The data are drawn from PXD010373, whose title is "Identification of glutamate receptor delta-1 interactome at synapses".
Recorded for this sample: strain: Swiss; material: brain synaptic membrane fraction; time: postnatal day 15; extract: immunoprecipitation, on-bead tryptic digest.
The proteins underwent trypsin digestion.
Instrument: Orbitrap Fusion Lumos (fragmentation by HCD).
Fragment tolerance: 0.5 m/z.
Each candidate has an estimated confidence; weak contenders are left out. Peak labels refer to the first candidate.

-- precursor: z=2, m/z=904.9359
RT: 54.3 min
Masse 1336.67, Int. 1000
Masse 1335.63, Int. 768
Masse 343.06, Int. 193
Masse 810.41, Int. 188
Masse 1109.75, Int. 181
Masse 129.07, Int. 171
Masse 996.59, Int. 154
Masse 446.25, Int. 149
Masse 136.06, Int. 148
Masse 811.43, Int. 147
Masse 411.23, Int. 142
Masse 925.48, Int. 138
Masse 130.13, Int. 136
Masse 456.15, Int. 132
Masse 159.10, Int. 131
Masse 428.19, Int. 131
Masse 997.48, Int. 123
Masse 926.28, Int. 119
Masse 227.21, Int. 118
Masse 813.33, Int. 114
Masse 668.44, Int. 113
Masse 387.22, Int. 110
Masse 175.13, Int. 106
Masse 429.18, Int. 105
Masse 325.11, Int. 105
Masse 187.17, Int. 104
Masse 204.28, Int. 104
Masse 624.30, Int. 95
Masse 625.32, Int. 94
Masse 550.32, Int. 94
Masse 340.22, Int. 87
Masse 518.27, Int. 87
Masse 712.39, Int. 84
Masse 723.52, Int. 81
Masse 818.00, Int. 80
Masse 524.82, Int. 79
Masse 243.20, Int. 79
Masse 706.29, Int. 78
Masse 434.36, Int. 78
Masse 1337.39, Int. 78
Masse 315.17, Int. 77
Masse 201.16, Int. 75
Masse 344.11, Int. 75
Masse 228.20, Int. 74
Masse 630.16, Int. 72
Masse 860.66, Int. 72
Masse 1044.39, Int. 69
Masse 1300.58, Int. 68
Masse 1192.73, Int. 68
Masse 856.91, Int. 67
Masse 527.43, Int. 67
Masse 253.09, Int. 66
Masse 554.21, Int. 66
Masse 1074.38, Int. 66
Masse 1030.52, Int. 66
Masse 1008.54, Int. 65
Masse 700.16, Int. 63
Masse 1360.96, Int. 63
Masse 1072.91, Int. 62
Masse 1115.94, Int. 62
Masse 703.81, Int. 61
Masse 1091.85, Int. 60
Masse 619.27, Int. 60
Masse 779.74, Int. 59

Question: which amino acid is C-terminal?
R (arginine).

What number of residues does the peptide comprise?
The peptide has 17 residues.

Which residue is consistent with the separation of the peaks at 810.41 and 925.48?
Gap: 115.07 | Match: aspartate (D) | Residue mass: 115.03

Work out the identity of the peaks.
{"y1 +R": 175.13, "y5": 624.30, "y6 +V": 723.52, "y7 +S": 810.41, "y8 +D": 925.48, "y9 +A": 996.59, "y10 +L": 1109.75, "y12 +PE": 1335.63, "y12++": 668.44, "b2 +EG": 187.17, "b8": 813.33, "y6-NH3": 706.29, "b4-H2O": 343.06, "b5-H2O": 456.15, "b6-NH3": 554.21, "a2": 159.10, "a5": 446.25, "imm. Y": 136.06, "y9 isotope": 997.48}

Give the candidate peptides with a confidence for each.
EGSSIPELADSVAYQSR (confidence 99%)

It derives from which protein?
A-kinase anchor protein 9 (Akap9, Q70FJ1), residues 2786 to 2802.

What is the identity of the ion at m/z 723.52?
What appears at m/z 723.52 is y6, namely the last 6 residues (VAYQSR), charge 1+.